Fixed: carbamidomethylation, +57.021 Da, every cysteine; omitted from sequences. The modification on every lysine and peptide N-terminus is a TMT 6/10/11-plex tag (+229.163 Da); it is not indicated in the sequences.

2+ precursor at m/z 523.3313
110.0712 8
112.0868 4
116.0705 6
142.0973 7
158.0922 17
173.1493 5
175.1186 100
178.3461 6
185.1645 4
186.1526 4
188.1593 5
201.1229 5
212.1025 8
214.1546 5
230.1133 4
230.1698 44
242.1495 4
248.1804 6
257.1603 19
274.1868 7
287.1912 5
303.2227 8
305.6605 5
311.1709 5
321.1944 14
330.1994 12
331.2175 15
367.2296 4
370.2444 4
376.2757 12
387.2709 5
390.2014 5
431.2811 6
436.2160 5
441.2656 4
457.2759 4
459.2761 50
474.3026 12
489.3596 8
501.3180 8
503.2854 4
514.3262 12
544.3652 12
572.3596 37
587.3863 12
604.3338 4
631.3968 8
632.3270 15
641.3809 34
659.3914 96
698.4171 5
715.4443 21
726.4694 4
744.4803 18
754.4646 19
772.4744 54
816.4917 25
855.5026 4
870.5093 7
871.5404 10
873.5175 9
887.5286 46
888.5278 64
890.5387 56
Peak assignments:
| m/z | ion |
|---|---|
| 112.0868 | imm. R-17 |
| 158.0922 | y1-17 |
| 175.1186 | y1 |
| 201.1229 | int IS |
| 214.1546 | int QI-28 |
| 230.1698 | intact tag |
| 242.1495 | int QI |
| 257.1603 | y2-17 |
| 274.1868 | y2 |
| 303.2227 | a1 |
| 331.2175 | b1 |
| 370.2444 | y3-17 |
| 387.2709 | y3 |
| 431.2811 | a2 |
| 441.2656 | b2-18 |
| 457.2759 | y4-17 |
| 459.2761 | b2 |
| 474.3026 | y4 |
| 514.3262 | precursor-18^2+ |
| 544.3652 | a3 |
| 572.3596 | b3 |
| 587.3863 | y5 |
| 631.3968 | a4 |
| 641.3809 | b4-18 |
| 659.3914 | b4 |
| 698.4171 | y6-17 |
| 715.4443 | y6 |
| 744.4803 | a5 |
| 754.4646 | b5-18 |
| 772.4744 | b5 |
| 871.5404 | b6 |
Suggested sequence: TQISLVR (prob. 99%)
Monoisotopic mass: 1044.6494 Da
Share of listed intensity explained: 63%
Backbone bonds with an ion: 6 of 6
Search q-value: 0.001

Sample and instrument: The study covers Homo sapiens and Mus musculus. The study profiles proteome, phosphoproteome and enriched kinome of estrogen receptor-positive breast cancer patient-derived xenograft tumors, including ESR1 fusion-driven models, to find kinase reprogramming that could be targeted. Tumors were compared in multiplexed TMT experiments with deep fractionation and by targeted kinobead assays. Sample details: material: patient-derived xenograft tumor; clinical group: ER-positive breast cancer; fraction: 05. Digestion was done with trypsin. Measured on LTQ Orbitrap (HCD).